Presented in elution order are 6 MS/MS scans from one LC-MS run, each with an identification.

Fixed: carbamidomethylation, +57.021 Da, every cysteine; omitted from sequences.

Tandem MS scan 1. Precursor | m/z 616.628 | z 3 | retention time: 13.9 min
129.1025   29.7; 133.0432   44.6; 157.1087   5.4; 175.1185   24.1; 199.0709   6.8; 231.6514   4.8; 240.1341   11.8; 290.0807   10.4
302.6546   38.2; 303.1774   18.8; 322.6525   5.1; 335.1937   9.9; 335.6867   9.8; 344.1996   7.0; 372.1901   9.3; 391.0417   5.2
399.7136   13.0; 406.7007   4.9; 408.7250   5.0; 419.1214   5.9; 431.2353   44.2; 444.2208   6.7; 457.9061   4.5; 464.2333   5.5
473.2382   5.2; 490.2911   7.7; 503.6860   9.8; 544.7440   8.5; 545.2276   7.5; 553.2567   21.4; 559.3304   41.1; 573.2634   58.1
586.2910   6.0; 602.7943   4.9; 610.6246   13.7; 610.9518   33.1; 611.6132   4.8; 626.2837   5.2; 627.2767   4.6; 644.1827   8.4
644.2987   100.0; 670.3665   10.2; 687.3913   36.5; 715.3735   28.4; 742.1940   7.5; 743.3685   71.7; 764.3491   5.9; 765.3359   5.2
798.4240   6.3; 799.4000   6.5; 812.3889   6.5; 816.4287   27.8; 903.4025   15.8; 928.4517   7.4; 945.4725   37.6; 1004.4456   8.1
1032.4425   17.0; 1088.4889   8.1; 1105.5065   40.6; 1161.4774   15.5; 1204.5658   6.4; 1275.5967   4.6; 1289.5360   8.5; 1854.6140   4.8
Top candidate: RGETEAVCEEQKQQR
Estimated confidence: 99%
Modifications: only the fixed ones | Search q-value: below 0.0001 | Protein's organism: Echinococcus multilocularis
Peak identities:
129.1025   29.7 [unassigned]; 133.0432   44.6 [Imm-C(cam)]; 157.1087   5.4 [y1-H2O+]; 175.1185   24.1 [y1+]; 199.0709   6.8 [unassigned]; 231.6514   4.8 [unassigned]; 240.1341   11.8 [unassigned]; 290.0807   10.4 [int(CE)]
302.6546   38.2 [unassigned]; 303.1774   18.8 [y2+]; 322.6525   5.1 [b6++]; 335.1937   9.9 [unassigned]; 335.6867   9.8 [y5-NH3++]; 344.1996   7.0 [y5++]; 372.1901   9.3 [b7++]; 391.0417   5.2 [unassigned]
399.7136   13.0 [y6-H2O++]; 406.7007   4.9 [unassigned]; 408.7250   5.0 [y6++]; 419.1214   5.9 [int(CEE)]; 431.2353   44.2 [y3+]; 444.2208   6.7 [b4+]; 457.9061   4.5 [unassigned]; 464.2333   5.5 [y7-H2O++]
473.2382   5.2 [y7++]; 490.2911   7.7 [unassigned]; 503.6860   9.8 [unassigned]; 544.7440   8.5 [y8-NH3++]; 545.2276   7.5 [unassigned]; 553.2567   21.4 [y8++]; 559.3304   41.1 [y4+]; 573.2634   58.1 [b5+]
586.2910   6.0 [unassigned]; 602.7943   4.9 [y9++]; 610.6246   13.7 [parent-H2O+++]; 610.9518   33.1 [parent-NH3+++]; 611.6132   4.8 [unassigned]; 626.2837   5.2 [b6-H2O+]; 627.2767   4.6 [b6-NH3+]; 644.1827   8.4 [unassigned]
644.2987   100.0 [b6+]; 670.3665   10.2 [y5-NH3+]; 687.3913   36.5 [y5+]; 715.3735   28.4 [a7+]; 742.1940   7.5 [unassigned]; 743.3685   71.7 [b7+]; 764.3491   5.9 [b13-H2O++]; 765.3359   5.2 [unassigned]
798.4240   6.3 [y6-H2O+]; 799.4000   6.5 [y6-NH3+]; 812.3889   6.5 [unassigned]; 816.4287   27.8 [y6+]; 903.4025   15.8 [b8+]; 928.4517   7.4 [y7-NH3+]; 945.4725   37.6 [y7+]; 1004.4456   8.1 [a9+]
1032.4425   17.0 [b9+]; 1088.4889   8.1 [y8-NH3+]; 1105.5065   40.6 [y8+]; 1161.4774   15.5 [b10+]; 1204.5658   6.4 [y9+]; 1275.5967   4.6 [y10+]; 1289.5360   8.5 [b11+]; 1854.6140   4.8 [unassigned]

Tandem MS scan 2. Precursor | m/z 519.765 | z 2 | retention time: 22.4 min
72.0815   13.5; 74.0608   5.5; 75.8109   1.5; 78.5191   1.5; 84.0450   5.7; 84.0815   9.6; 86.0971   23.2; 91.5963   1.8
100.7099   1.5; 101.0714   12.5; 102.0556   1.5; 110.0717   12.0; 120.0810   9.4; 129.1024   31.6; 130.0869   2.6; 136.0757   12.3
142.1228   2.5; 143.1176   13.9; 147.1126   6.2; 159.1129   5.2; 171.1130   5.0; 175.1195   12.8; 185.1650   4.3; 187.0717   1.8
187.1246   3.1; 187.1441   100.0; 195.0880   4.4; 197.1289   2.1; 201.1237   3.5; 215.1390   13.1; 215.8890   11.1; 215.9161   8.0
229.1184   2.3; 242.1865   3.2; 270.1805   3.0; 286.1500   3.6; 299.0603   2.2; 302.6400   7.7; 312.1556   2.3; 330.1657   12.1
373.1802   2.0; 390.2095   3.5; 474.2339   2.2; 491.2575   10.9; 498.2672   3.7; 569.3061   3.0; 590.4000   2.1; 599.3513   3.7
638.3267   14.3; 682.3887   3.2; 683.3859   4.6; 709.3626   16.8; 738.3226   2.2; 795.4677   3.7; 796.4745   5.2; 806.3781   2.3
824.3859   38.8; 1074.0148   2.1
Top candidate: TLDAFTSQR
Estimated confidence: 99%
Modifications: none | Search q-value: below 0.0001 | Protein's organism: Echinococcus multilocularis
Peak identities:
72.0815   13.5 [unassigned]; 74.0608   5.5 [a1+]; 75.8109   1.5 [unassigned]; 78.5191   1.5 [unassigned]; 84.0450   5.7 [Imm-Q-NH3]; 84.0815   9.6 [unassigned]; 86.0971   23.2 [Imm-L/I]; 91.5963   1.8 [unassigned]
100.7099   1.5 [unassigned]; 101.0714   12.5 [Imm-Q]; 102.0556   1.5 [unassigned]; 110.0717   12.0 [unassigned]; 120.0810   9.4 [Imm-F]; 129.1024   31.6 [unassigned]; 130.0869   2.6 [unassigned]; 136.0757   12.3 [unassigned]
142.1228   2.5 [unassigned]; 143.1176   13.9 [unassigned]; 147.1126   6.2 [unassigned]; 159.1129   5.2 [unassigned]; 171.1130   5.0 [unassigned]; 175.1195   12.8 [y1+]; 185.1650   4.3 [unassigned]; 187.0717   1.8 [int(DA)]
187.1246   3.1 [unassigned]; 187.1441   100.0 [a2+]; 195.0880   4.4 [unassigned]; 197.1289   2.1 [b2-H2O+]; 201.1237   3.5 [int(LD-CO)]; 215.1390   13.1 [b2+]; 215.8890   11.1 [unassigned]; 215.9161   8.0 [unassigned]
229.1184   2.3 [int(LD)]; 242.1865   3.2 [unassigned]; 270.1805   3.0 [unassigned]; 286.1500   3.6 [y2-NH3+]; 299.0603   2.2 [unassigned]; 302.6400   7.7 [unassigned]; 312.1556   2.3 [b3-H2O+]; 330.1657   12.1 [b3+]
373.1802   2.0 [y3-NH3+]; 390.2095   3.5 [y3+]; 474.2339   2.2 [y4-NH3+]; 491.2575   10.9 [y4+]; 498.2672   3.7 [unassigned]; 569.3061   3.0 [unassigned]; 590.4000   2.1 [unassigned]; 599.3513   3.7 [unassigned]
638.3267   14.3 [y5+]; 682.3887   3.2 [unassigned]; 683.3859   4.6 [unassigned]; 709.3626   16.8 [y6+]; 738.3226   2.2 [unassigned]; 795.4677   3.7 [unassigned]; 796.4745   5.2 [unassigned]; 806.3781   2.3 [y7-H2O+]
824.3859   38.8 [y7+]; 1074.0148   2.1 [unassigned]

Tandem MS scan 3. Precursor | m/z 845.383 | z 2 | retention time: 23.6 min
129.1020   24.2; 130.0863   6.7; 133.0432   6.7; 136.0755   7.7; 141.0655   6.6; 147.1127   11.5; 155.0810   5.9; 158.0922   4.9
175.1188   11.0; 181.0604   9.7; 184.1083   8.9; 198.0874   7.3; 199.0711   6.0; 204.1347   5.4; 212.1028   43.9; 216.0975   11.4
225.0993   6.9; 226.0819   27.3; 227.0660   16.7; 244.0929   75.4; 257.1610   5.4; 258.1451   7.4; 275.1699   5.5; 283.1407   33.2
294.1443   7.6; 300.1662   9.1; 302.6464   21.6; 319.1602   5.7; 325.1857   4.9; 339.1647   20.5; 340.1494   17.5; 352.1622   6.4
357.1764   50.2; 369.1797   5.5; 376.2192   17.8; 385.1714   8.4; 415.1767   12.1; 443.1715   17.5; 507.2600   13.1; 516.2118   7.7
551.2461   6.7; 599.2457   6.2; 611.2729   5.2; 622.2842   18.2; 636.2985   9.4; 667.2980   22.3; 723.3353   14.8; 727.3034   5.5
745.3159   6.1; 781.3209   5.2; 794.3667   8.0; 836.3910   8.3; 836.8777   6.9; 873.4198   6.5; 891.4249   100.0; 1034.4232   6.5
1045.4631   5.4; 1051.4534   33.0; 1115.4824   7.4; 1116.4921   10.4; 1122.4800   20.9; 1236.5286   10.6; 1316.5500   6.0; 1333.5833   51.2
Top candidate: QDLPNACPASEMTQK
Estimated confidence: 99%
Modifications: only the fixed ones | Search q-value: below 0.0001 | Protein's organism: Echinococcus multilocularis
Peak identities:
129.1020   24.2 [y1-H2O+]; 130.0863   6.7 [y1-NH3+]; 133.0432   6.7 [Imm-C(cam)]; 136.0755   7.7 [unassigned]; 141.0655   6.6 [unassigned]; 147.1127   11.5 [y1+]; 155.0810   5.9 [unassigned]; 158.0922   4.9 [unassigned]
175.1188   11.0 [unassigned]; 181.0604   9.7 [unassigned]; 184.1083   8.9 [int(PN-CO)]; 198.0874   7.3 [unassigned]; 199.0711   6.0 [unassigned]; 204.1347   5.4 [unassigned]; 212.1028   43.9 [int(PN)]; 216.0975   11.4 [a2+]
225.0993   6.9 [unassigned]; 226.0819   27.3 [b2-H2O+]; 227.0660   16.7 [b2-NH3+]; 244.0929   75.4 [b2+]; 257.1610   5.4 [y2-H2O+]; 258.1451   7.4 [y2-NH3+]; 275.1699   5.5 [y2+]; 283.1407   33.2 [int(PNA)]
294.1443   7.6 [unassigned]; 300.1662   9.1 [unassigned]; 302.6464   21.6 [unassigned]; 319.1602   5.7 [unassigned]; 325.1857   4.9 [int(LPN)]; 339.1647   20.5 [b3-H2O+]; 340.1494   17.5 [b3-NH3+]; 352.1622   6.4 [unassigned]
357.1764   50.2 [b3+]; 369.1797   5.5 [unassigned]; 376.2192   17.8 [y3+]; 385.1714   8.4 [int(PASE)]; 415.1767   12.1 [unassigned]; 443.1715   17.5 [int(PNAC)]; 507.2600   13.1 [y4+]; 516.2118   7.7 [int(PASEM)]
551.2461   6.7 [b5-NH3+]; 599.2457   6.2 [unassigned]; 611.2729   5.2 [unassigned]; 622.2842   18.2 [b6-NH3+]; 636.2985   9.4 [y5+]; 667.2980   22.3 [y12++]; 723.3353   14.8 [y6+]; 727.3034   5.5 [unassigned]
745.3159   6.1 [unassigned]; 781.3209   5.2 [b7-H2O+]; 794.3667   8.0 [y7+]; 836.3910   8.3 [unassigned]; 836.8777   6.9 [parent-NH3++]; 873.4198   6.5 [y8-H2O+]; 891.4249   100.0 [y8+]; 1034.4232   6.5 [y9-NH3+]
1045.4631   5.4 [unassigned]; 1051.4534   33.0 [y9+]; 1115.4824   7.4 [unassigned]; 1116.4921   10.4 [unassigned]; 1122.4800   20.9 [y10+]; 1236.5286   10.6 [y11+]; 1316.5500   6.0 [y12-NH3+]; 1333.5833   51.2 [y12+]

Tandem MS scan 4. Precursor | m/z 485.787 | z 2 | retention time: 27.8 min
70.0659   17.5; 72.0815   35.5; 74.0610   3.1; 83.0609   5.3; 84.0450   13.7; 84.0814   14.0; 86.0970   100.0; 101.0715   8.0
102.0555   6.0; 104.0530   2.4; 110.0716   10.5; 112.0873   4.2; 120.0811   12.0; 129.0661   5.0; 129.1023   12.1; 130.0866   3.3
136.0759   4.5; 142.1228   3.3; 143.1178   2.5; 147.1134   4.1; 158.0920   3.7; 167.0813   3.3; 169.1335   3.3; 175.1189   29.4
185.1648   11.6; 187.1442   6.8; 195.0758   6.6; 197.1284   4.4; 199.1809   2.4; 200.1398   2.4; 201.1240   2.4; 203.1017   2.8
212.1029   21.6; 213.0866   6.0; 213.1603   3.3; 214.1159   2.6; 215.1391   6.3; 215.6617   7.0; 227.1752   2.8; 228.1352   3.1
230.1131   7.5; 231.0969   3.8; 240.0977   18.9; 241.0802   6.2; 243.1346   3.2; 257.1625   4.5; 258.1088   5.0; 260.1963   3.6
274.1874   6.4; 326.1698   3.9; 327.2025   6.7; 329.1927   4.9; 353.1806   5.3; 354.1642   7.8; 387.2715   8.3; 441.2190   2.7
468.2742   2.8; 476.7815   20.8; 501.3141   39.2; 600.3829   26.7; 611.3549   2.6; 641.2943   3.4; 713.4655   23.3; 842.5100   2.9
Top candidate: QELVNLVR
Estimated confidence: 99%
Modifications: none | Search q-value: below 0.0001 | Protein's organism: Echinococcus multilocularis
Peak identities:
70.0659   17.5 [unassigned]; 72.0815   35.5 [Imm-V]; 74.0610   3.1 [unassigned]; 83.0609   5.3 [unassigned]; 84.0450   13.7 [Imm-E-H2O]; 84.0814   14.0 [unassigned]; 86.0970   100.0 [Imm-L/I]; 101.0715   8.0 [a1+]
102.0555   6.0 [Imm-E]; 104.0530   2.4 [unassigned]; 110.0716   10.5 [unassigned]; 112.0873   4.2 [Imm-R-NH3]; 120.0811   12.0 [unassigned]; 129.0661   5.0 [unassigned]; 129.1023   12.1 [unassigned]; 130.0866   3.3 [unassigned]
136.0759   4.5 [unassigned]; 142.1228   3.3 [unassigned]; 143.1178   2.5 [unassigned]; 147.1134   4.1 [unassigned]; 158.0920   3.7 [y1-NH3+]; 167.0813   3.3 [unassigned]; 169.1335   3.3 [unassigned]; 175.1189   29.4 [y1+]
185.1648   11.6 [int(LV-CO)]; 187.1442   6.8 [unassigned]; 195.0758   6.6 [unassigned]; 197.1284   4.4 [unassigned]; 199.1809   2.4 [unassigned]; 200.1398   2.4 [int(NL-CO)]; 201.1240   2.4 [unassigned]; 203.1017   2.8 [unassigned]
212.1029   21.6 [unassigned]; 213.0866   6.0 [unassigned]; 213.1603   3.3 [int(LV)]; 214.1159   2.6 [unassigned]; 215.1391   6.3 [int(EL-CO)]; 215.6617   7.0 [unassigned]; 227.1752   2.8 [unassigned]; 228.1352   3.1 [int(NL)]
230.1131   7.5 [a2+]; 231.0969   3.8 [unassigned]; 240.0977   18.9 [b2-H2O+]; 241.0802   6.2 [b2-NH3+]; 243.1346   3.2 [int(EL)]; 257.1625   4.5 [y2-NH3+]; 258.1088   5.0 [b2+]; 260.1963   3.6 [unassigned]
274.1874   6.4 [y2+]; 326.1698   3.9 [unassigned]; 327.2025   6.7 [int(LVN)]; 329.1927   4.9 [unassigned]; 353.1806   5.3 [b3-H2O+]; 354.1642   7.8 [b3-NH3+]; 387.2715   8.3 [y3+]; 441.2190   2.7 [unassigned]
468.2742   2.8 [unassigned]; 476.7815   20.8 [parent-H2O++]; 501.3141   39.2 [y4+]; 600.3829   26.7 [y5+]; 611.3549   2.6 [unassigned]; 641.2943   3.4 [unassigned]; 713.4655   23.3 [y6+]; 842.5100   2.9 [y7+]

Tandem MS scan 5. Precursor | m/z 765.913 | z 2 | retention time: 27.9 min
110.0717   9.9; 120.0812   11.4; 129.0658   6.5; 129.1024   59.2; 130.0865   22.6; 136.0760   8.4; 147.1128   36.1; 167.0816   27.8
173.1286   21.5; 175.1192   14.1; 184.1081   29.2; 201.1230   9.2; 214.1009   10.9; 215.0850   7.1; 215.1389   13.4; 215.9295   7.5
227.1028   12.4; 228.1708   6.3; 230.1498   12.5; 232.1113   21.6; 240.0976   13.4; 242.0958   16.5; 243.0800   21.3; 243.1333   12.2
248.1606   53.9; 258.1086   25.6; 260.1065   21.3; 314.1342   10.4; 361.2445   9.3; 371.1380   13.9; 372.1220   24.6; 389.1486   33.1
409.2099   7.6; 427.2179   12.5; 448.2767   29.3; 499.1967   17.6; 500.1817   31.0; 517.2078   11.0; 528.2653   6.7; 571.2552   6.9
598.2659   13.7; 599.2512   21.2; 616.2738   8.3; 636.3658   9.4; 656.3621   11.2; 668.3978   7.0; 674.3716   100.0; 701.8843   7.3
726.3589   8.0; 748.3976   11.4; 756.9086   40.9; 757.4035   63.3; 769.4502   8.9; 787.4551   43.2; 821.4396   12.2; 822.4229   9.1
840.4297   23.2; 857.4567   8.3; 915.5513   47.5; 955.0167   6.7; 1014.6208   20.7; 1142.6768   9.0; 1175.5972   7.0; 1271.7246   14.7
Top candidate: QMEQVKLPESLTK
Estimated confidence: 99%
Modifications: none | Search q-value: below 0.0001 | Protein's organism: Echinococcus multilocularis
Peak identities:
110.0717   9.9 [unassigned]; 120.0812   11.4 [unassigned]; 129.0658   6.5 [unassigned]; 129.1024   59.2 [y1-H2O+]; 130.0865   22.6 [y1-NH3+]; 136.0760   8.4 [unassigned]; 147.1128   36.1 [y1+]; 167.0816   27.8 [unassigned]
173.1286   21.5 [int(SL-CO)]; 175.1192   14.1 [unassigned]; 184.1081   29.2 [unassigned]; 201.1230   9.2 [int(SL)]; 214.1009   10.9 [unassigned]; 215.0850   7.1 [unassigned]; 215.1389   13.4 [int(LT)]; 215.9295   7.5 [unassigned]
227.1028   12.4 [int(PE)]; 228.1708   6.3 [int(VK)]; 230.1498   12.5 [y2-H2O+]; 232.1113   21.6 [a2+]; 240.0976   13.4 [int(EQ-H2O)]; 242.0958   16.5 [b2-H2O+]; 243.0800   21.3 [b2-NH3+]; 243.1333   12.2 [unassigned]
248.1606   53.9 [y2+]; 258.1086   25.6 [int(EQ)]; 260.1065   21.3 [b2+]; 314.1342   10.4 [int(PES)]; 361.2445   9.3 [y3+]; 371.1380   13.9 [b3-H2O+]; 372.1220   24.6 [b3-NH3+]; 389.1486   33.1 [b3+]
409.2099   7.6 [unassigned]; 427.2179   12.5 [int(LPES)]; 448.2767   29.3 [y4+]; 499.1967   17.6 [b4-H2O+]; 500.1817   31.0 [b4-NH3+]; 517.2078   11.0 [b4+]; 528.2653   6.7 [int(PESLT)]; 571.2552   6.9 [unassigned]
598.2659   13.7 [b5-H2O+]; 599.2512   21.2 [b5-NH3+]; 616.2738   8.3 [b5+]; 636.3658   9.4 [y11++]; 656.3621   11.2 [y6-H2O+]; 668.3978   7.0 [unassigned]; 674.3716   100.0 [y6+]; 701.8843   7.3 [y12++]
726.3589   8.0 [b6-H2O+]; 748.3976   11.4 [unassigned]; 756.9086   40.9 [parent-H2O++]; 757.4035   63.3 [parent-NH3++]; 769.4502   8.9 [y7-H2O+]; 787.4551   43.2 [y7+]; 821.4396   12.2 [unassigned]; 822.4229   9.1 [unassigned]
840.4297   23.2 [b7-NH3+]; 857.4567   8.3 [b7+]; 915.5513   47.5 [y8+]; 955.0167   6.7 [unassigned]; 1014.6208   20.7 [y9+]; 1142.6768   9.0 [y10+]; 1175.5972   7.0 [unassigned]; 1271.7246   14.7 [y11+]

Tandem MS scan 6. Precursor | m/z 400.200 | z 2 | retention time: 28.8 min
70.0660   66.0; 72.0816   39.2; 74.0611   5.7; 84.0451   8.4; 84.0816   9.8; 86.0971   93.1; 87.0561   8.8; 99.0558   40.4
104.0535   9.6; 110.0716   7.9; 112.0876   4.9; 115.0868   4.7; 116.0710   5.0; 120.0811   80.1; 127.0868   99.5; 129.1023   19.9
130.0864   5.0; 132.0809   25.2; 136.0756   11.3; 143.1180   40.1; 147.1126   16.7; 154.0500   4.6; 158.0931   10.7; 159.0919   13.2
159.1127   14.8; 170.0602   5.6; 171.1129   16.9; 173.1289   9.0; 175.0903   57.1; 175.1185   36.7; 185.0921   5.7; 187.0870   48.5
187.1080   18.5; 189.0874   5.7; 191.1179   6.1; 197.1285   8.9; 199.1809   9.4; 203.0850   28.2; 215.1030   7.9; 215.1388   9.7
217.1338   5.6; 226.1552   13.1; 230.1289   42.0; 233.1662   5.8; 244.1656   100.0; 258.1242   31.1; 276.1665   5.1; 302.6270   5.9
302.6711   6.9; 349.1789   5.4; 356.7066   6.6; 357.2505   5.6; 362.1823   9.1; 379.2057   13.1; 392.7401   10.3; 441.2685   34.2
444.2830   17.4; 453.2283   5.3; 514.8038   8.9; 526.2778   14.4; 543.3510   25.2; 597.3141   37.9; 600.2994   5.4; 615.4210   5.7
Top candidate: AMAFGFR
Estimated confidence: 99%
Modifications: none | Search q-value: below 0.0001 | Protein's organism: Echinococcus multilocularis
Peak identities:
70.0660   66.0 [unassigned]; 72.0816   39.2 [unassigned]; 74.0611   5.7 [unassigned]; 84.0451   8.4 [unassigned]; 84.0816   9.8 [unassigned]; 86.0971   93.1 [unassigned]; 87.0561   8.8 [unassigned]; 99.0558   40.4 [unassigned]
104.0535   9.6 [Imm-M]; 110.0716   7.9 [unassigned]; 112.0876   4.9 [Imm-R-NH3]; 115.0868   4.7 [unassigned]; 116.0710   5.0 [unassigned]; 120.0811   80.1 [Imm-F]; 127.0868   99.5 [unassigned]; 129.1023   19.9 [unassigned]
130.0864   5.0 [unassigned]; 132.0809   25.2 [unassigned]; 136.0756   11.3 [unassigned]; 143.1180   40.1 [unassigned]; 147.1126   16.7 [unassigned]; 154.0500   4.6 [unassigned]; 158.0931   10.7 [y1-NH3+]; 159.0919   13.2 [unassigned]
159.1127   14.8 [unassigned]; 170.0602   5.6 [unassigned]; 171.1129   16.9 [unassigned]; 173.1289   9.0 [unassigned]; 175.0903   57.1 [a2+]; 175.1185   36.7 [y1+]; 185.0921   5.7 [unassigned]; 187.0870   48.5 [unassigned]
187.1080   18.5 [unassigned]; 189.0874   5.7 [unassigned]; 191.1179   6.1 [unassigned]; 197.1285   8.9 [unassigned]; 199.1809   9.4 [unassigned]; 203.0850   28.2 [b2+]; 215.1030   7.9 [unassigned]; 215.1388   9.7 [unassigned]
217.1338   5.6 [unassigned]; 226.1552   13.1 [unassigned]; 230.1289   42.0 [unassigned]; 233.1662   5.8 [unassigned]; 244.1656   100.0 [unassigned]; 258.1242   31.1 [unassigned]; 276.1665   5.1 [unassigned]; 302.6270   5.9 [unassigned]
302.6711   6.9 [unassigned]; 349.1789   5.4 [unassigned]; 356.7066   6.6 [unassigned]; 357.2505   5.6 [unassigned]; 362.1823   9.1 [y3-NH3+]; 379.2057   13.1 [y3+]; 392.7401   10.3 [unassigned]; 441.2685   34.2 [unassigned]
444.2830   17.4 [unassigned]; 453.2283   5.3 [unassigned]; 514.8038   8.9 [unassigned]; 526.2778   14.4 [y4+]; 543.3510   25.2 [unassigned]; 597.3141   37.9 [y5+]; 600.2994   5.4 [unassigned]; 615.4210   5.7 [unassigned]

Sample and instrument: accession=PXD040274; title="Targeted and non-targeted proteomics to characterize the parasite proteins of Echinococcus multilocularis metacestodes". Source species: Echinococcus multilocularis. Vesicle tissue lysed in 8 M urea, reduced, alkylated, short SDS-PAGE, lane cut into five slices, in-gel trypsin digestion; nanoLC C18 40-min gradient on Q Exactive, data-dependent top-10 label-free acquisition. Sample details: material: metacestode vesicle tissue; method: nanoLC C18, Q Exactive, data-dependent label-free. Protease used: trypsin. Fragmentation was done with HCD.